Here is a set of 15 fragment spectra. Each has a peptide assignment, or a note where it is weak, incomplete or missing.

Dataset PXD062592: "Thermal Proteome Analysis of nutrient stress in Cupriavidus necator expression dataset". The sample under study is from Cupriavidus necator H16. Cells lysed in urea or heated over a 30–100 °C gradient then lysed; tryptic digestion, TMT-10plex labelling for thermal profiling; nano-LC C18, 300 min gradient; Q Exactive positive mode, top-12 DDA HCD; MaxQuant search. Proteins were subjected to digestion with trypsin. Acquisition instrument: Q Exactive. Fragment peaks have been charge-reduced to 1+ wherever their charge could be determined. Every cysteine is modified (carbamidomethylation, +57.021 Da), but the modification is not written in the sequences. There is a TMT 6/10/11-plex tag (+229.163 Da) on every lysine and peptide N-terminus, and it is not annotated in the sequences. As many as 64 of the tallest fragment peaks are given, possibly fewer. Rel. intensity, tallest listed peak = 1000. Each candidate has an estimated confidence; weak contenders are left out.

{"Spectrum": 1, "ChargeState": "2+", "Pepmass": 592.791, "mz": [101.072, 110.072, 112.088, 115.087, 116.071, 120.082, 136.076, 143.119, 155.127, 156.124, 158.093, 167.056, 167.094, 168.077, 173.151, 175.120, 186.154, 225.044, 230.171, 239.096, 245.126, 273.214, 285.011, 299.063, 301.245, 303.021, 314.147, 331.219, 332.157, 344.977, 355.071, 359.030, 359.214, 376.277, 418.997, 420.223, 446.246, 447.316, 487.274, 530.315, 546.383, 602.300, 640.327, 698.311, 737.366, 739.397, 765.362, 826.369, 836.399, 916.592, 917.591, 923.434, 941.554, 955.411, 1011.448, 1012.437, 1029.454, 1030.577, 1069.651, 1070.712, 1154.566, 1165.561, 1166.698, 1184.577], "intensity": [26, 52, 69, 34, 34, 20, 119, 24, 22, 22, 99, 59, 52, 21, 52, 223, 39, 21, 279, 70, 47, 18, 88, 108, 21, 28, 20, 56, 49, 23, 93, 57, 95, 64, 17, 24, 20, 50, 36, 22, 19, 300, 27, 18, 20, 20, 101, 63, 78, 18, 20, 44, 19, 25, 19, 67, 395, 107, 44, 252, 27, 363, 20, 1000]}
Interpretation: EQDYASSR [99%]
Modified residues: only the fixed ones
Formula: C46[13C]4H78N13[15N]O19
Monoisotopic mass: 1183.5672 Da
From protein: ATP-dependent Clp protease ATP-binding subunit (clpC2, Q0K1F3)
Measured neutral mass: 1183.567 Da
Fragment matches: {"y1": 175.120, "y4": 420.223, "y6": 698.311, "y7": 826.369, "b1": 359.214, "b2": 487.274, "b3": 602.300, "b4": 765.362, "b5": 836.399, "b6": 923.434, "y1-NH3": 158.093, "y2-NH3": 245.126, "y3-NH3": 332.157, "a1": 331.219, "a4": 737.366, "prec": 1184.577, "Q immonium": 101.072, "R-NH3 immonium": 112.088, "Y immonium": 136.076, "intact tag": 230.171}

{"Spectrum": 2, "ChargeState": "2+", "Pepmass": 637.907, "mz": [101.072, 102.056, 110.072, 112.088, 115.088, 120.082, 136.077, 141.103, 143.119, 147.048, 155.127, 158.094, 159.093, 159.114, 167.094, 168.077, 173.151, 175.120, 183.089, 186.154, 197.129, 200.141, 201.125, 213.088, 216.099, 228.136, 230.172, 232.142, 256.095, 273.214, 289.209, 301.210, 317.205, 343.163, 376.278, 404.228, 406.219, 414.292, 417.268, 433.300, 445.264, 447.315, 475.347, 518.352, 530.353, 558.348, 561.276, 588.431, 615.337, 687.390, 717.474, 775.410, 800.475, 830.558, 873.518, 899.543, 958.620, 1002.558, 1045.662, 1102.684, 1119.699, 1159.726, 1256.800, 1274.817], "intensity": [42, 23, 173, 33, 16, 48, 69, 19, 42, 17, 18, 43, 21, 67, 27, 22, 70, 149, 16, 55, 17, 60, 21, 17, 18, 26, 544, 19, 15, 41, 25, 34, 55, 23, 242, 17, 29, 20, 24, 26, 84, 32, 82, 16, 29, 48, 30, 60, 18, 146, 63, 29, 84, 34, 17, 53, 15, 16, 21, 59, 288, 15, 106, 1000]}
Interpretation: SQIEIVK [99%]
Modified residues: only the fixed ones
Formula: C52[13C]8H105N11[15N]2O16
Monoisotopic mass: 1273.8011 Da
From protein: Nuclear transport factor 2 family protein (H16_B1338, Q0K1J6)
Measured neutral mass: 1273.799 Da
Fragment matches: {"y1": 376.278, "y2": 475.347, "y3": 588.431, "y4": 717.474, "y5": 830.558, "y6": 958.620, "b1": 317.205, "b2": 445.264, "b3": 558.348, "b4": 687.390, "b5": 800.475, "b6": 899.543, "a1": 289.209, "a2": 417.268, "a3": 530.353, "prec": 1274.817, "Q immonium": 101.072, "E immonium": 102.056, "intact tag": 230.172}

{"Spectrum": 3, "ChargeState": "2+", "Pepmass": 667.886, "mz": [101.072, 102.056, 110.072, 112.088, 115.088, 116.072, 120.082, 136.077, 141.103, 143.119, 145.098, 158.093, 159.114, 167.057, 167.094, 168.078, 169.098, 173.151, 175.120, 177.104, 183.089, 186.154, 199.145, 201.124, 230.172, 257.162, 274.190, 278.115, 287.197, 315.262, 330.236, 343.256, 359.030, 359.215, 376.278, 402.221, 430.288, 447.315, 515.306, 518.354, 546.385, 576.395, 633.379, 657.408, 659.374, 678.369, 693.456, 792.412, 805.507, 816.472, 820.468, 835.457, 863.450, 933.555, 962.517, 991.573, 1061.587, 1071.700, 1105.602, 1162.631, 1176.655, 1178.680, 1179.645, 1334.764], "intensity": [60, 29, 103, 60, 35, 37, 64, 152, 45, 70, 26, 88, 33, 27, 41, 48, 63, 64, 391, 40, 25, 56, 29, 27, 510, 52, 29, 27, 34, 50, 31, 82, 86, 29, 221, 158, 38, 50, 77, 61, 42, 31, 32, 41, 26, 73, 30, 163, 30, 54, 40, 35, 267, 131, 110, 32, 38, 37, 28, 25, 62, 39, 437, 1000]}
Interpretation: GDIYNAVVVR [99%]
Modified residues: only the fixed ones
Formula: C57[13C]4H100N15[15N]O17
Monoisotopic mass: 1333.7557 Da
From protein: Large ribosomal subunit protein uL14 (rplN, Q0K629)
Measured neutral mass: 1333.757 Da
Fragment matches: {"y1": 175.120, "y2": 274.190, "y6": 657.408, "y7": 820.468, "y8": 933.555, "b1": 287.197, "b2": 402.221, "b3": 515.306, "b4": 678.369, "b5": 792.412, "b6": 863.450, "b7": 962.517, "b8": 1061.587, "y1-NH3": 158.093, "y2-NH3": 257.162, "a6": 835.457, "prec-NH3++": 659.374, "prec": 1334.764, "R-NH3 immonium": 112.088, "Y immonium": 136.077, "intact tag": 230.172}

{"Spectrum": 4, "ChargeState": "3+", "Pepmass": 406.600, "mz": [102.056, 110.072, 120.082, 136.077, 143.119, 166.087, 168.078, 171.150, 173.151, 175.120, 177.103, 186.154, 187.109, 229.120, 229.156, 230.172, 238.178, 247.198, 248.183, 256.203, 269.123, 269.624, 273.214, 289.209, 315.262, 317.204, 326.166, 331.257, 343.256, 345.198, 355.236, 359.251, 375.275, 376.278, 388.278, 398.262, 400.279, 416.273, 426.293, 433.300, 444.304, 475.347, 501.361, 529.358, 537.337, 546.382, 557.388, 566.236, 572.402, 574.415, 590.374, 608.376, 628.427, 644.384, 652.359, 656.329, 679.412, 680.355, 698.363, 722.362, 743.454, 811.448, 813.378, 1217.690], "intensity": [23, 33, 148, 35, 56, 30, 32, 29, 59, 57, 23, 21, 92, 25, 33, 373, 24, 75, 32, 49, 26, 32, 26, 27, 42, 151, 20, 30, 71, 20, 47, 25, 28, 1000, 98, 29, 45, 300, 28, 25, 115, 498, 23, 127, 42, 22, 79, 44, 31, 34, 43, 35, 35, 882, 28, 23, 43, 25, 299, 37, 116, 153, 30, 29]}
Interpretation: SVLDVVK [99%]
Modified residues: only the fixed ones
Formula: C50[13C]8H102N10[15N]2O15
Monoisotopic mass: 1216.7797 Da
From protein: ABC-type transporter, periplasmic component: HAAT family (livK2, Q0K7B6)
Measured neutral mass: 1216.778 Da
Fragment matches: {"y1": 376.278, "y2": 475.347, "y2++": 238.178, "y3": 574.415, "b1": 317.204, "b2": 416.273, "b3": 529.358, "b4": 644.384, "b5": 743.454, "y1-NH3": 359.251, "y3-NH3": 557.388, "b2-H2O": 398.262, "a1": 289.209, "a2": 388.278, "a3": 501.361, "internal LD": 229.120, "intact tag": 230.172}

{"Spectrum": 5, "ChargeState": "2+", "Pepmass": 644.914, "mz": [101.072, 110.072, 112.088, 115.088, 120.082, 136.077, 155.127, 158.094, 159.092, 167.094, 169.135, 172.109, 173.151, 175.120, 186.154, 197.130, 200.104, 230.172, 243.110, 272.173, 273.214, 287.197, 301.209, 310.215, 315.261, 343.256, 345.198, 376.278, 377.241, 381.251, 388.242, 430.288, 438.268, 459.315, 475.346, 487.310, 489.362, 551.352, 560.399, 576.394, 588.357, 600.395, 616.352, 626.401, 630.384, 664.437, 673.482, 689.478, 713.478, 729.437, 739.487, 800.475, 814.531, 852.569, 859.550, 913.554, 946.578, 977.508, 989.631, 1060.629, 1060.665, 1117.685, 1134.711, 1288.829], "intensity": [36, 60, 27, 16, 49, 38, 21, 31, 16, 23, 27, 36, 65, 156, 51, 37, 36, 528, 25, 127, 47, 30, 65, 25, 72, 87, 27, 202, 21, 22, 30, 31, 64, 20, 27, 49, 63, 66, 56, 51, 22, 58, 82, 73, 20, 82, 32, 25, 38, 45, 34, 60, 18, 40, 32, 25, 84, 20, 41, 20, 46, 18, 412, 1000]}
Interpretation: ISGEIALK [99%]
Modified residues: only the fixed ones
Formula: C53[13C]8H107N11[15N]2O16
Monoisotopic mass: 1287.8168 Da
From protein: Bifunctional chorismate mutase/prephenate dehydratase (pheA, Q0KDI2)
Measured neutral mass: 1287.813 Da
Fragment matches: {"y1": 376.278, "y2": 489.362, "y3": 560.399, "y4": 673.482, "y6": 859.550, "y7": 946.578, "b1": 343.256, "b2": 430.288, "b3": 487.310, "b4": 616.352, "b5": 729.437, "b6": 800.475, "b7": 913.554, "a1": 315.261, "a3": 459.315, "a4": 588.357, "prec": 1288.829, "intact tag": 230.172}

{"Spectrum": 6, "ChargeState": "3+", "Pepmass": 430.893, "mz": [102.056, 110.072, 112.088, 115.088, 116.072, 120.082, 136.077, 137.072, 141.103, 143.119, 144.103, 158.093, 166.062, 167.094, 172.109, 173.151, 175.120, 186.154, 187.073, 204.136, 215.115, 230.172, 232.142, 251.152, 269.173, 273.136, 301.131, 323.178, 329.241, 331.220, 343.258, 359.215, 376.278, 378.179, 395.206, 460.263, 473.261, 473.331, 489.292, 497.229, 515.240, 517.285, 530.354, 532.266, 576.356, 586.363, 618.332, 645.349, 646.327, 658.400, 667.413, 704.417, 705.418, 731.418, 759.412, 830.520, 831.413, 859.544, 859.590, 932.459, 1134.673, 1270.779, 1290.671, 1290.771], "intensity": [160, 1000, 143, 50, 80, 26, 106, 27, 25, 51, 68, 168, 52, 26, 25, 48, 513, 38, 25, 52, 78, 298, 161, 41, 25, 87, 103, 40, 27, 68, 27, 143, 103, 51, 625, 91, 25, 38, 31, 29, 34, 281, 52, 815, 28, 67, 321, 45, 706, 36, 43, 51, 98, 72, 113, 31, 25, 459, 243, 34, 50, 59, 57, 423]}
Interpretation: ETGEIHYGR [99%]
Modified residues: only the fixed ones
Formula: C53[13C]4H88N15[15N]O18
Monoisotopic mass: 1289.6567 Da
From protein: 2,3,4,5-tetrahydropyridine-2,6-dicarboxylate N-succinyltransferase (dapD, Q0KA05)
Measured neutral mass: 1289.657 Da
Fragment matches: {"y1": 175.120, "y2": 232.142, "y3": 395.206, "y4": 532.266, "y5": 645.349, "y5++": 323.178, "y7": 831.413, "y8": 932.459, "b1": 359.215, "b2": 460.263, "b3": 517.285, "b4": 646.327, "b5": 759.412, "y1-NH3": 158.093, "y2-NH3": 215.115, "y3-NH3": 378.179, "y4-NH3": 515.240, "a1": 331.220, "a3": 489.292, "a4": 618.332, "a5": 731.418, "prec": 1290.671, "internal GE": 187.073, "internal IH": 251.152, "internal HY-CO": 273.136, "internal HY": 301.131, "E immonium": 102.056, "H immonium": 110.072, "R-NH3 immonium": 112.088, "Y immonium": 136.077, "intact tag": 230.172}

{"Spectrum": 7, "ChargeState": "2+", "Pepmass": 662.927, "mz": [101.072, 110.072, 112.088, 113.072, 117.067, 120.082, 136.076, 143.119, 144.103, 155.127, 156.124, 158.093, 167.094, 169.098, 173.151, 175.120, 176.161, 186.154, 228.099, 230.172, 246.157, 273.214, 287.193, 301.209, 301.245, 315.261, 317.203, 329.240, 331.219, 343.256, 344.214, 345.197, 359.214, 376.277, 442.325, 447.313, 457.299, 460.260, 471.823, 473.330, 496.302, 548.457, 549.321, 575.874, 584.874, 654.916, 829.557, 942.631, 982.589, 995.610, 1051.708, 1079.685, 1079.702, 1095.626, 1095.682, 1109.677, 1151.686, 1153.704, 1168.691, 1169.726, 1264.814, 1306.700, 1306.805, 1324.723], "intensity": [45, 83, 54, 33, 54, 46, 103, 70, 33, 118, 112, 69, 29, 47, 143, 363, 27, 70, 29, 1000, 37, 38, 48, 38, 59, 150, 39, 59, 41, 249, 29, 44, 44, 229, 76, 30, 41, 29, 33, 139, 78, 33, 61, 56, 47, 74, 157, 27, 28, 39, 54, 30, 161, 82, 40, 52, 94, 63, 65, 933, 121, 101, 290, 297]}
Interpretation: IKEIHAR [98%]
Modified residues: only the fixed ones
Formula: C54[13C]8H107N15[15N]2O14
Monoisotopic mass: 1323.8392 Da
From protein: Fructose-1,6-bisphosphate aldolase (fba, Q0KE54)
Measured neutral mass: 1323.839 Da
Fragment matches: {"y1": 175.120, "y2": 246.157, "y4": 496.302, "b1": 343.256, "b3": 829.557, "b4++": 471.823, "b5": 1079.702, "b6++": 575.874, "y1-NH3": 158.093, "a1": 315.261, "a5": 1051.708, "H immonium": 110.072, "R-NH3 immonium": 112.088, "intact tag": 230.172}

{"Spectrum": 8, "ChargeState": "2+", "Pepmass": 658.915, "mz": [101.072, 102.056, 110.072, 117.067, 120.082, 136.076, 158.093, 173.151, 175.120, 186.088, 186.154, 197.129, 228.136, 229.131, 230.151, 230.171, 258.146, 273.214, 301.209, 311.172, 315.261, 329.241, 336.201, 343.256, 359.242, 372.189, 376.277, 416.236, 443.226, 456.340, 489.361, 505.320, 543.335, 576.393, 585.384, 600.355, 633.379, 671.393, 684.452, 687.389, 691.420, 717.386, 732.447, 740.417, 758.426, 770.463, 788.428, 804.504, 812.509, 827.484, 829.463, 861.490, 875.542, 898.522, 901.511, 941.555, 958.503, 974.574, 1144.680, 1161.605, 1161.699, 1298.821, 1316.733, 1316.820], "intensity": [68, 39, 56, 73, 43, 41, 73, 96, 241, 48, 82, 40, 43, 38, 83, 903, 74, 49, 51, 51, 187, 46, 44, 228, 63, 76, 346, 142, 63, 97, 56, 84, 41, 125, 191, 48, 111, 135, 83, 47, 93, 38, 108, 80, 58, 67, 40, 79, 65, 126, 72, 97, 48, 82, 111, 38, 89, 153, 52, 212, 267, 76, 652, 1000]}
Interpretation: ILEVQEK [99%]
Modified residues: only the fixed ones
Formula: C54[13C]8H107N11[15N]2O17
Monoisotopic mass: 1315.8117 Da
From protein: Alkylhydroperoxidase (H16_A0906, Q0KD69)
Measured neutral mass: 1315.815 Da
Fragment matches: {"y1": 376.277, "y2": 505.320, "y3": 633.379, "y4": 732.447, "y5": 861.490, "y6": 974.574, "b1": 343.256, "b2": 456.340, "b3": 585.384, "b4": 684.452, "b5": 812.509, "b6": 941.555, "a1": 315.261, "prec": 1316.820, "Q immonium": 101.072, "E immonium": 102.056, "intact tag": 230.171}

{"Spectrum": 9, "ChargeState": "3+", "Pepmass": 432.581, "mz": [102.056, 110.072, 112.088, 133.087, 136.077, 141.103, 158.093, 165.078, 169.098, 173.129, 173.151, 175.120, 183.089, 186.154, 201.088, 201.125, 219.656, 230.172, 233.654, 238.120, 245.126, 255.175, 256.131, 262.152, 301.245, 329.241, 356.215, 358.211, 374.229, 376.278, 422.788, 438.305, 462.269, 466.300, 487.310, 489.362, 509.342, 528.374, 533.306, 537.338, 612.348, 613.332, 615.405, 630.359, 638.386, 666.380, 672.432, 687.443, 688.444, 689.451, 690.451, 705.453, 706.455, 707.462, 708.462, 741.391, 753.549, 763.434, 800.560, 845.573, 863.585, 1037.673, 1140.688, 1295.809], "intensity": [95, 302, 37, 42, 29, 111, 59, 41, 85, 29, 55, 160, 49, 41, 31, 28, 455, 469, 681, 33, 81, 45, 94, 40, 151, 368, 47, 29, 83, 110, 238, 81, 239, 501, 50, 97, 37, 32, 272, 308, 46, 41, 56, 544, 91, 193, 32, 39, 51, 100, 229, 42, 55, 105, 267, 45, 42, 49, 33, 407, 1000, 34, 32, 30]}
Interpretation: VHAEPASLSR [99%]
Modified residues: only the fixed ones
Formula: C53[13C]4H95N16[15N]O17
Monoisotopic mass: 1294.7196 Da
From protein: Deoxyguanosinetriphosphate triphosphohydrolase-like protein (dgt, Q0K670)
Measured neutral mass: 1294.721 Da
Fragment matches: {"y1": 175.120, "y2": 262.152, "y4": 462.269, "y5": 533.306, "y6": 630.359, "b1": 329.241, "b2": 466.300, "b2++": 233.654, "b3": 537.338, "b4": 666.380, "b5": 763.434, "y1-NH3": 158.093, "y2-NH3": 245.126, "y3-NH3": 358.211, "y6-H2O": 612.348, "y6-NH3": 613.332, "y7-H2O": 741.391, "a1": 301.245, "a2": 438.305, "a3": 509.342, "a4": 638.386, "internal PA-CO": 141.103, "internal PA": 169.098, "internal SL-CO": 173.129, "internal AE": 201.088, "internal SL": 201.125, "internal PAS-H2O": 238.120, "internal PAS": 256.131, "E immonium": 102.056, "H immonium": 110.072, "R-NH3 immonium": 112.088, "intact tag": 230.172}

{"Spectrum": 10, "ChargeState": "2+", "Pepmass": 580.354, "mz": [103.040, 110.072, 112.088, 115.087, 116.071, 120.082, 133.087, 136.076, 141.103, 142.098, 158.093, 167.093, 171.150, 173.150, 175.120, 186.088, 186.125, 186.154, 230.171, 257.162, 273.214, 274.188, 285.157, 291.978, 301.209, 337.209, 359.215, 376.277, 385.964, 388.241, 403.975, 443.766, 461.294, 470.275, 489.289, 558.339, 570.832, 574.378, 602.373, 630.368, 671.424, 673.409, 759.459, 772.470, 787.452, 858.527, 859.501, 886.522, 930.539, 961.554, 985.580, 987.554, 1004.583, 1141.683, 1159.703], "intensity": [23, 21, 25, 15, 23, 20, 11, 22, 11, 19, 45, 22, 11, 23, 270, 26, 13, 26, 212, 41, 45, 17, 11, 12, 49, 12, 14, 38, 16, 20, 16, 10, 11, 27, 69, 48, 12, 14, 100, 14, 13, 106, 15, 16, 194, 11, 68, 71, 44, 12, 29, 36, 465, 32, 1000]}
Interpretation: ASTIANVVR [99%]
Modified residues: only the fixed ones
Formula: C47[13C]4H91N14[15N]O15
Monoisotopic mass: 1158.6924 Da
From protein: ATP synthase subunit alpha (atpA, Q0K5M5)
Measured neutral mass: 1158.693 Da
Fragment matches: {"y1": 175.120, "y2": 274.188, "y5": 558.339, "y6": 671.424, "y7": 772.470, "y8": 859.501, "b1": 301.209, "b2": 388.241, "b3": 489.289, "b4": 602.373, "b5": 673.409, "b6": 787.452, "b7": 886.522, "y1-NH3": 158.093, "y2-NH3": 257.162, "y4-NH3": 470.275, "a1": 273.214, "a3": 461.294, "a4": 574.378, "a6": 759.459, "a7": 858.527, "prec": 1159.703, "internal ANV": 285.157, "R-NH3 immonium": 112.088, "intact tag": 230.171}

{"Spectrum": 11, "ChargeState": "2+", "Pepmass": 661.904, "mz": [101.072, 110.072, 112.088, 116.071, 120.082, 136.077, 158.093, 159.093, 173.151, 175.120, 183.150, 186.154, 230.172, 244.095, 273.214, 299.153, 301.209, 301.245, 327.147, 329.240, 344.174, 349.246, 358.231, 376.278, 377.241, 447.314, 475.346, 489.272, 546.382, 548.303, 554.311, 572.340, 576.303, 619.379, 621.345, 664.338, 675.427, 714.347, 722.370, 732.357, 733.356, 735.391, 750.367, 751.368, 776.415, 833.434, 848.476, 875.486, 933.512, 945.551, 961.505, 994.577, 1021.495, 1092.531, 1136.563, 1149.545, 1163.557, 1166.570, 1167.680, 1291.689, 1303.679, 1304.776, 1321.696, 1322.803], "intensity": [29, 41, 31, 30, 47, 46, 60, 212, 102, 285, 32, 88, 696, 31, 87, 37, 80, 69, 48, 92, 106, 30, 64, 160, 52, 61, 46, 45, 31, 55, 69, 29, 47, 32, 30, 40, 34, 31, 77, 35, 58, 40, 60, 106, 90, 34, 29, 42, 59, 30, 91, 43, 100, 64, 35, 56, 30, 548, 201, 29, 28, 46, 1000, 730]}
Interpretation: VYENIVK [80%]
Measured neutral mass: 1321.793 Da
Fragment matches: {"y1": 376.278, "y2": 475.346, "y6": 994.577, "b1": 329.240, "b3": 621.345, "b4": 735.391, "b5": 848.476, "a1": 301.245, "Y immonium": 136.077, "intact tag": 230.172}

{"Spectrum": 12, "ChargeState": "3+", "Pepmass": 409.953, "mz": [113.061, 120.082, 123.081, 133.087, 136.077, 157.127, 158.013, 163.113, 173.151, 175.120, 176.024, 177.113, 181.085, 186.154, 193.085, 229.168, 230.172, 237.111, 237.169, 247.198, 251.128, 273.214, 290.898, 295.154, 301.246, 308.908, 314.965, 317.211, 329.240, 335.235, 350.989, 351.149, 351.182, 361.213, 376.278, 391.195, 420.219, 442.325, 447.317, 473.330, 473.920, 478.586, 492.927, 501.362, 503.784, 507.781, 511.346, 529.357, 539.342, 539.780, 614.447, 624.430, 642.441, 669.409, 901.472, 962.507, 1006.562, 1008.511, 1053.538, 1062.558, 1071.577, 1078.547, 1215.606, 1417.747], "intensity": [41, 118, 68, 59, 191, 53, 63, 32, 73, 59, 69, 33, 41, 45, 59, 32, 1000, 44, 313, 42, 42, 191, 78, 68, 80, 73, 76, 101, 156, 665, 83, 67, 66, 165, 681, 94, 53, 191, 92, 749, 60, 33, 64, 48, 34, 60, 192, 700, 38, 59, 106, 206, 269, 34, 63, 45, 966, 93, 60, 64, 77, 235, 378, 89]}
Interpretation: VLSLLPK [98%]
Modified residues: only the fixed ones
Formula: C53[13C]8H108N10[15N]2O13
Monoisotopic mass: 1226.8368 Da
From protein: GTPase Era (era, Q0K8N4)
Measured neutral mass: 1226.837 Da
Fragment matches: {"y1": 376.278, "y2": 473.330, "y2++": 237.169, "b1": 329.240, "b2": 442.325, "b3": 529.357, "b4": 642.441, "b3-H2O": 511.346, "b4-H2O": 624.430, "a1": 301.246, "a3": 501.362, "a4": 614.447, "intact tag": 230.172}

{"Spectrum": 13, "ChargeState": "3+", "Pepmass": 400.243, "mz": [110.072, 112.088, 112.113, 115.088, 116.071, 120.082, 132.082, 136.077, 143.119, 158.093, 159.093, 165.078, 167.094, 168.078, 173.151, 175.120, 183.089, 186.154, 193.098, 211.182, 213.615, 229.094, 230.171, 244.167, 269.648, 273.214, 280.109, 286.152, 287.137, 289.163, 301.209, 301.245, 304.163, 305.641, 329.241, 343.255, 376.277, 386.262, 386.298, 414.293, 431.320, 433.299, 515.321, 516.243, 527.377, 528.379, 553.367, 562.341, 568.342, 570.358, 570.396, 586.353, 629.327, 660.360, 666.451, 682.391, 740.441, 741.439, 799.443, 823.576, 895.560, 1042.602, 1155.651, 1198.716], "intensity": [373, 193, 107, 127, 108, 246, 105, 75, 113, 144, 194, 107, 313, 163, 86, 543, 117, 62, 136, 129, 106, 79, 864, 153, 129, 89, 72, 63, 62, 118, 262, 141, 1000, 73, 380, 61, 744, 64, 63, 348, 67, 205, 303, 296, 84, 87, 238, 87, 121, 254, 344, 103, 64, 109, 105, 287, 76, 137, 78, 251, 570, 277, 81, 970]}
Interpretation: AIRLPDER [99%]
Modified residues: only the fixed ones
Formula: C49[13C]4H92N15[15N]O15
Monoisotopic mass: 1197.7033 Da
From protein: LysM peptidoglycan-binding domain-containing protein (H16_A3701, Q0K5G4)
Measured neutral mass: 1197.707 Da
Fragment matches: {"y1": 175.120, "y2": 304.163, "y4": 516.243, "y5": 629.327, "b1": 301.209, "b2": 414.293, "b3": 570.396, "b6": 895.560, "y1-NH3": 158.093, "y2-H2O": 286.152, "y2-NH3": 287.137, "b3-NH3": 553.367, "b4-NH3": 666.451, "a1": 273.214, "a2": 386.298, "prec": 1198.716, "R-NH3 immonium": 112.088, "intact tag": 230.171}

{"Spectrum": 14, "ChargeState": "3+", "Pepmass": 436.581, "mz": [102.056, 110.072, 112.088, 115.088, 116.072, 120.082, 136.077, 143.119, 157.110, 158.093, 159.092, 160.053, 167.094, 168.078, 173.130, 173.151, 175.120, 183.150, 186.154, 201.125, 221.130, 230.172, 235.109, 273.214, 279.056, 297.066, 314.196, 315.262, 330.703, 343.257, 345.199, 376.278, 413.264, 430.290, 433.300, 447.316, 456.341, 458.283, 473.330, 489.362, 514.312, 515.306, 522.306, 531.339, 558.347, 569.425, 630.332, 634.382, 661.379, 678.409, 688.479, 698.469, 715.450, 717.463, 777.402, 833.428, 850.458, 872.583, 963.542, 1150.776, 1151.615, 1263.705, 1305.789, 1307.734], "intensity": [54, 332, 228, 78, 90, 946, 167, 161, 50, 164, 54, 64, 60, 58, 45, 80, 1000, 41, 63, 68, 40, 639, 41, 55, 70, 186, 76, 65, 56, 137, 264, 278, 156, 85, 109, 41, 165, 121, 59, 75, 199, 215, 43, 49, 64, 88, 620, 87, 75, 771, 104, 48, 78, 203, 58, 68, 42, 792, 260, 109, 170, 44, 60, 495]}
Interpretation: DLGDFTVRR [99%]
Modified residues: only the fixed ones
Formula: C54[13C]4H95N16[15N]O17
Monoisotopic mass: 1306.7196 Da
From protein: Pirin family protein (H16_A0355, Q0KER5)
Measured neutral mass: 1306.721 Da
Fragment matches: {"y1": 175.120, "y3": 430.290, "y4": 531.339, "y5": 678.409, "y7": 850.458, "y8": 963.542, "b1": 345.199, "b2": 458.283, "b3": 515.306, "b4": 630.332, "b5": 777.402, "y1-H2O": 157.110, "y1-NH3": 158.093, "y2-NH3": 314.196, "y3-NH3": 413.264, "y4-NH3": 514.312, "y5-NH3": 661.379, "y5-H2O++": 330.703, "y7-NH3": 833.428, "prec": 1307.734, "internal TV-CO": 173.130, "internal TV": 201.125, "R-NH3 immonium": 112.088, "F immonium": 120.082, "intact tag": 230.172}

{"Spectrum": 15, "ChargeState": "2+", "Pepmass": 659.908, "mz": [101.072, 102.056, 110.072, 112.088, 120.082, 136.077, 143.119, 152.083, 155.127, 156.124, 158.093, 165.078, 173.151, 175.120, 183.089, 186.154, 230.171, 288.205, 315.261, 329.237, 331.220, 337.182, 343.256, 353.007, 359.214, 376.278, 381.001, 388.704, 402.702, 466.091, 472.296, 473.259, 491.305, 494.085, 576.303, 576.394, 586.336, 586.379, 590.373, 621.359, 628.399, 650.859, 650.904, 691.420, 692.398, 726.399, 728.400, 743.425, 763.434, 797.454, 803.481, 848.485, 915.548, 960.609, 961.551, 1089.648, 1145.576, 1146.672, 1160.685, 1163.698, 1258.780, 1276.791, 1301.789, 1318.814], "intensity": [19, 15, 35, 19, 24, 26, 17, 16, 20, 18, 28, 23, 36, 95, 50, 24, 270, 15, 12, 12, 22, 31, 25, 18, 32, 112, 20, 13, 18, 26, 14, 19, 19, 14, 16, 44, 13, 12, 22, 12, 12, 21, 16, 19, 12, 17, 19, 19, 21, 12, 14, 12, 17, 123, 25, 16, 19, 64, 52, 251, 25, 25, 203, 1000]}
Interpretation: EIRDSLK [45%]; ELRDSIK [45%]
Measured neutral mass: 1317.801 Da
Fragment matches, assuming the first: {"y1": 376.278, "y3": 576.394, "y4": 691.420, "y6": 960.609, "b1": 359.214, "b2": 472.296, "b3": 628.399, "b4": 743.425, "b4-NH3": 726.399, "a1": 331.220, "prec-H2O++": 650.904, "prec": 1318.814, "E immonium": 102.056, "R-NH3 immonium": 112.088, "intact tag": 230.171}